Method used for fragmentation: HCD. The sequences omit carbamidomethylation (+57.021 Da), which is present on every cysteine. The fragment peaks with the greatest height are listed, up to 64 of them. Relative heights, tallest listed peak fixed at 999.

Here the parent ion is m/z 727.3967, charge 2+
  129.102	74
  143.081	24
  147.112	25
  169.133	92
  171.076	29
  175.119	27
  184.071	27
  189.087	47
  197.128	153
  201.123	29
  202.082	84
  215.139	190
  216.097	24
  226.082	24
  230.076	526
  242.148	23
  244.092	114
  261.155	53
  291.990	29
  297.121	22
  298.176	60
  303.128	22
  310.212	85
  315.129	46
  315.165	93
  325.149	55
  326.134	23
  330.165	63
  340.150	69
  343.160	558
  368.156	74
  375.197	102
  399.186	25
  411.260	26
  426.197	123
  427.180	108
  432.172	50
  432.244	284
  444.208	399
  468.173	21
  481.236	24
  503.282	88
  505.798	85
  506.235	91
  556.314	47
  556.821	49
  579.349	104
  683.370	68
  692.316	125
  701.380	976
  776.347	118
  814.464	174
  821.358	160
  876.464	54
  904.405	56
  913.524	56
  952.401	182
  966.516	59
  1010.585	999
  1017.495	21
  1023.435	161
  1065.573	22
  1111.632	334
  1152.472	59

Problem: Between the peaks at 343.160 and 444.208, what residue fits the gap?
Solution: The residue mass of threonine (T) is 101.048, which matches the gap of 101.048.

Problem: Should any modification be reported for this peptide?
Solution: Negative.

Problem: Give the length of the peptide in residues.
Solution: 14 residues in total.

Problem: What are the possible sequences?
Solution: NDITPVIPTAPTSK
Confidence: firm, 99%

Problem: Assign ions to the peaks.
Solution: 1010.59 (y10), 701.38 (y7), 343.16 (b3), 230.08 (b2), 444.21 (b4), 1111.63 (y11), 432.24 (y4), 215.14 (internal-IT), 814.46 (y8), 197.13 (internal-PV), 426.20 (b4-H2O), 427.18 (b4-NH3), 579.35 (internal-PVIPTA), 315.17 (a3), 169.13 (internal-PV-CO), 503.28 (y5), 505.80 (y10^2), 310.21 (internal-PVI), 202.08 (a2), 129.10 (y1-H2O), 683.37 (y7-H2O), 330.17 (internal-DIT), 298.18 (internal-TPV), 913.52 (y9), 325.15 (b3-H2O), 556.82 (y11^2 13C), 556.31 (y11^2), 189.09 (internal-TS), 171.08 (internal-TS-H2O), 411.26 (internal-ITPV), 147.11 (y1), 326.13 (b3-NH3)

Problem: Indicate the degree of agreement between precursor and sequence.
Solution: m/z calculated: 727.3985. Resulting error: -2.4 ppm.